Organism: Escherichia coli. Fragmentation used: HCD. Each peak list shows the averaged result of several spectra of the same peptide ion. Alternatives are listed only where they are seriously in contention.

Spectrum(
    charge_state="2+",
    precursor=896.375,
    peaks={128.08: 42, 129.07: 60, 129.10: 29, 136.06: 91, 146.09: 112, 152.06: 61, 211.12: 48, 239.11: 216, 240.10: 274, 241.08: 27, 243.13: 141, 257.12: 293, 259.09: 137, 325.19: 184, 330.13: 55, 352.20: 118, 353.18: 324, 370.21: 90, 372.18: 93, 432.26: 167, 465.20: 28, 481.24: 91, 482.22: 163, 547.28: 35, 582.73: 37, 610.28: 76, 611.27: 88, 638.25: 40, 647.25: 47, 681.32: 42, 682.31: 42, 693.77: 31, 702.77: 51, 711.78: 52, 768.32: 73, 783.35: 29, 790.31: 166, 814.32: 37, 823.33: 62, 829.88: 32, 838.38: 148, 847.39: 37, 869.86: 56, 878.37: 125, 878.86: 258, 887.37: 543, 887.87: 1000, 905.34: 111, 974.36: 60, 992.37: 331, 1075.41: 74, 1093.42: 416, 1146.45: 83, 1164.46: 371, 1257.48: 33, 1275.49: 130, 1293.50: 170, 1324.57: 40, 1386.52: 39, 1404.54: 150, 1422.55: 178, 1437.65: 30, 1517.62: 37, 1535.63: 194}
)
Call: QQIEEATSDY[Phospho]DREK (0.99)
Molecular formula: C70H111N20O33P; Calculated monoisotopic mass: 1790.7360 Da; Cleavages seen: 11 of 13; From protein: Chaperonin GroEL (groEL, P0A6F5); Residues: 351-364; Protein's organism: Escherichia coli
Peaks accounted for: 129.10: y1-H2O, 239.11: b2-H2O, 240.10: b2-NH3, 241.08: internal EE-H2O, 243.13: internal IE, 257.12: b2, 259.09: internal EE, 330.13: internal EEA, 352.20: b3-H2O, 353.18: b3-NH3, 370.21: b3, 372.18: internal IEE, 432.26: y3, 481.24: b4-H2O, 482.22: b4-NH3, 547.28: y4, 582.73: y9++, 610.28: b5-H2O, 611.27: b5-NH3, 638.25: y10-H2O++, 647.25: y10++, 681.32: b6-H2O, 682.31: b6-NH3, 702.77: y11-H2O++, 711.78: y11++, 768.32: y12++, 783.35: b7-NH3, 790.31: y5, 814.32: b13-H2O++, 823.33: b13++, 847.39: prec-H3PO4++, 887.37: prec-H2O++, 887.87: prec-NH3++, 905.34: y6, 974.36: y7-H2O, 992.37: y7, 1075.41: y8-H2O, 1093.42: y8, 1146.45: y9-H2O, 1164.46: y9, 1275.49: y10-H2O, 1293.50: y10, 1404.54: y11-H2O, 1422.55: y11, 1517.62: y12-H2O, 1535.63: y12